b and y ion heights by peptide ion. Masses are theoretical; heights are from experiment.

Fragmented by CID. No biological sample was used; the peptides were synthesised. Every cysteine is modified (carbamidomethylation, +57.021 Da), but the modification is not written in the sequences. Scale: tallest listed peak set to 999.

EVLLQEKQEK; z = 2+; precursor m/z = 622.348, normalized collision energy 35
-----
229.118 (181) b2
276.155 (53) y2
342.202 (224) b3
395.209 (40) y6(2+)
404.214 (132) y3
420.745 (2) b7(2+)
451.751 (225) y7(2+)
455.286 (69) b4
508.293 (999) y8(2+)
532.309 (365) y4
549.295 (10) b9(2+)
557.827 (233) y9(2+)
583.345 (51) b5
661.352 (433) y5
712.388 (144) b6
789.410 (644) y6
840.483 (45) b7
902.494 (549) y7
968.541 (88) b8
1015.578 (274) y8
1097.584 (182) b9
1114.647 (2) y9
-----

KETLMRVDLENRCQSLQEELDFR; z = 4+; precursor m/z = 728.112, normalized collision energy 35
-----
219.111 (1) y3(2+)
258.145 (22) b2
275.653 (2) y4(2+)
286.834 (15) b7(3+)
302.162 (5) b5(2+)
322.187 (478) y2
325.176 (8) b8(3+)
340.174 (19) y5(2+)
359.193 (15) b3
380.213 (7) b6(2+)
404.695 (3) y6(2+)
405.885 (8) b10(3+)
437.214 (35) y3
468.725 (33) y7(2+)
472.277 (10) b4
487.260 (82) b8(2+)
495.933 (10) b12(3+)
525.267 (33) y8(2+)
527.588 (18) y12(3+)
543.802 (48) b9(2+)
549.276 (20) b13(3+)
550.298 (80) y4
565.602 (26) y13(3+)
568.783 (34) y9(2+)
603.317 (43) b5
608.324 (62) b10(2+)
608.616 (62) y14(3+)
620.973 (72) b15(3+)
646.311 (101) y15(3+)
658.668 (45) b16(3+)
665.345 (47) b11(2+)
679.341 (137) y5
684.653 (252) y16(3+)
701.354 (135) b17(3+)
717.676 (121) y17(3+)
743.396 (55) b12(2+)
744.368 (87) b18(3+)
759.418 (47) b6
769.710 (45) y18(3+)
787.383 (195) b19(3+)
790.878 (54) y12(2+)
808.384 (164) y6
813.390 (71) y19(3+)
823.411 (28) b13(2+)
847.899 (66) y13(2+)
858.487 (119) b7
863.420 (999) b21(3+)
884.767 (488) y21(3+)
912.421 (109) y14(2+)
912.442 (109) b22(3+)
930.956 (68) b15(2+)
936.442 (74) y7
968.963 (123) y15(2+)
973.514 (40) b8
987.498 (164) b16(2+)
1049.526 (21) y8
1051.528 (118) b17(2+)
1076.010 (8) y17(2+)
1086.598 (10) b9
1116.049 (91) b18(2+)
1136.558 (10) y9
1180.570 (41) b19(2+)
1215.640 (8) b10
1264.617 (1) y10
1294.626 (4) b21(2+)
1326.647 (14) y21(2+)
1329.683 (1) b11
1368.160 (1) b22(2+)
-----

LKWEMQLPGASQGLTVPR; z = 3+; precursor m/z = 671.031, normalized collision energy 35
-----
242.186 (43) b2
272.172 (239) y2
279.158 (2) b4(2+)
293.190 (8) y5(2+)
371.240 (155) y3
385.730 (34) y7(2+)
428.266 (33) b3
429.246 (71) y8(2+)
465.249 (46) b7(2+)
472.288 (456) y4
493.275 (7) y10(2+)
513.776 (24) b8(2+)
541.801 (999) y11(2+)
542.286 (756) b9(2+)
557.308 (59) b4
577.805 (93) b10(2+)
585.372 (177) y5
598.343 (451) y12(2+)
621.321 (151) b11(2+)
642.393 (658) y6
662.373 (303) y13(2+)
685.350 (130) b12(2+)
688.349 (124) b5
713.861 (96) b13(2+)
727.893 (46) y14(2+)
770.403 (472) b14(2+)
770.452 (472) y7
792.414 (16) y15(2+)
816.407 (332) b6
820.927 (215) b15(2+)
857.484 (160) y8
870.461 (399) b16(2+)
885.454 (162) y16(2+)
918.987 (202) b17(2+)
928.521 (54) y9
929.491 (782) b7
949.501 (35) y17(2+)
985.543 (56) y10
1026.544 (17) b8
1082.595 (116) y11
1083.566 (98) b9
1154.603 (89) b10
1195.679 (15) y12
1241.635 (33) b11
1323.738 (1) y13
1369.693 (1) b12
1426.715 (1) b13
1583.821 (1) y15
-----

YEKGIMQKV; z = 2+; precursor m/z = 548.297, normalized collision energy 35
-----
246.181 (216) y2
253.144 (27) y4(2+)
293.113 (455) b2
338.197 (10) y6(2+)
374.240 (177) y3
402.244 (935) y7(2+)
421.208 (82) b3
425.710 (87) b7(2+)
466.765 (221) y8(2+)
478.230 (92) b4
489.758 (911) b8(2+)
505.280 (542) y4
591.314 (406) b5
618.364 (128) y5
675.386 (804) y6
722.354 (349) b6
803.481 (999) y7
850.413 (839) b7
932.523 (63) y8
978.508 (69) b8
-----

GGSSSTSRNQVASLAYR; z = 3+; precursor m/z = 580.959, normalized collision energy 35
-----
175.119 (21) y1
202.082 (24) b3
261.655 (7) y4(2+)
289.114 (31) b4
305.171 (9) y5(2+)
338.182 (113) y2
340.690 (36) y6(2+)
360.667 (11) b8(2+)
376.146 (40) b5
390.224 (30) y7(2+)
409.219 (295) y3
417.689 (22) b9(2+)
454.253 (55) y8(2+)
477.194 (55) b6
481.718 (252) b10(2+)
511.275 (53) y9(2+)
522.303 (659) y4
531.252 (904) b11(2+)
566.771 (480) b12(2+)
589.325 (62) y10(2+)
609.336 (476) y5
610.287 (295) b13(2+)
666.829 (94) b14(2+)
680.373 (999) y6
683.365 (401) y12(2+)
702.347 (126) b15(2+)
720.327 (66) b8
726.881 (380) y13(2+)
770.397 (94) y14(2+)
779.441 (231) y7
783.879 (39) b16(2+)
834.370 (35) b9
842.424 (12) y16(2+)
907.500 (18) y8
962.429 (48) b10
1021.543 (8) y9
1061.497 (12) b11
1132.534 (8) b12
1219.566 (1) b13
-----

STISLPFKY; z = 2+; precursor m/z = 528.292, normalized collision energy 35
-----
182.081 (139) y1
189.087 (75) b2
302.171 (33) b3
310.176 (100) y2
334.194 (6) y5(2+)
377.710 (2) y6(2+)
389.203 (76) b4
434.252 (200) y7(2+)
437.755 (81) b8(2+)
457.245 (38) y3
502.287 (252) b5
554.297 (999) y4
599.340 (15) b6
667.381 (151) y5
746.408 (51) b7
754.413 (476) y6
867.497 (332) y7
874.503 (281) b8
968.545 (1) y8
-----